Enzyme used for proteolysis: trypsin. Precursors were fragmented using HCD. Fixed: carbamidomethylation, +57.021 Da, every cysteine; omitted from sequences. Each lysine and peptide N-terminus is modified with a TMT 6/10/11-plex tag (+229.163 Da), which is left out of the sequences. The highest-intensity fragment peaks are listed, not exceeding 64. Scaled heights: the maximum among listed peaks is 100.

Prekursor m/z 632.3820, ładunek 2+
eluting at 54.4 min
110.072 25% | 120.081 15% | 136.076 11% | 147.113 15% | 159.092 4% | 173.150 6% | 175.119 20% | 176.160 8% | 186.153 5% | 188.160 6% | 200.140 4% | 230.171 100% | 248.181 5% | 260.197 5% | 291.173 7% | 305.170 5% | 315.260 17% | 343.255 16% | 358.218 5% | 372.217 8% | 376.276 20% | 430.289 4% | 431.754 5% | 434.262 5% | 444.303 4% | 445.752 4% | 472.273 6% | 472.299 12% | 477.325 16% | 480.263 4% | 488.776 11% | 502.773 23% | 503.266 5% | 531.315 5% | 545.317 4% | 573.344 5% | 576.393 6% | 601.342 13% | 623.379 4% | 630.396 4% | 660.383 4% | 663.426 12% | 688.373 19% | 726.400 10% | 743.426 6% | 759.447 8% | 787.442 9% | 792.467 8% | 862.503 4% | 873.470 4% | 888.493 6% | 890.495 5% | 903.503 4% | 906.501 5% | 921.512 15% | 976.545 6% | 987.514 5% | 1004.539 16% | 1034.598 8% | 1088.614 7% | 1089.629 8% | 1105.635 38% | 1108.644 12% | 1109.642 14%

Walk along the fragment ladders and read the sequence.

The 2+ precursor ion, m/z 632.3820, has neutral mass 1262.749 Da.

y ladder, read from the C-terminal end, beginning with water plus a proton (19.018):
y1 376.276: +357.258 = K(+229.16)
y2 477.325: +101.049 = T
y3 576.393: +99.068 = V
y4 663.426: +87.033 = S
y5 792.467: +129.041 = E
y6 921.512: +129.045 = E
Remainder from the last y ion to MH+: 342.24 = L/I with the terminal +229.16

Start at 1.007 (a proton) and follow the b series from the N-terminus:
b1 343.255: +342.248 = L/I with the terminal +229.16
b2 472.299: +129.044 = E
b3 601.342: +129.043 = E
b4 688.373: +87.031 = S
b5 787.442: +99.069 = V
b6 888.493: +101.051 = T
Gap between the last b ion and the whole peptide (MH+, less water): 357.25 = K(+229.16)

The peptide assignment is IEESVTK, for which the calculated mass is 1262.749 Da. The steps do not tell L from I, so the letters chosen there are not shown by the ladders.

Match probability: 99%
Labelled peaks: whole tag at 230.171, a1 at 315.260, b1 at 343.255, y1 at 376.276, a2 at 444.303, b2 at 472.299, y2 at 477.325, a3 at 573.344, y3 at 576.393, b3 at 601.342, precursor-H2O^2+ at 623.379, a4 at 660.383, y4 at 663.426, b4 at 688.373, a5 at 759.447, b5 at 787.442, y5 at 792.467, b6 at 888.493, y6-H2O at 903.503, y6 at 921.512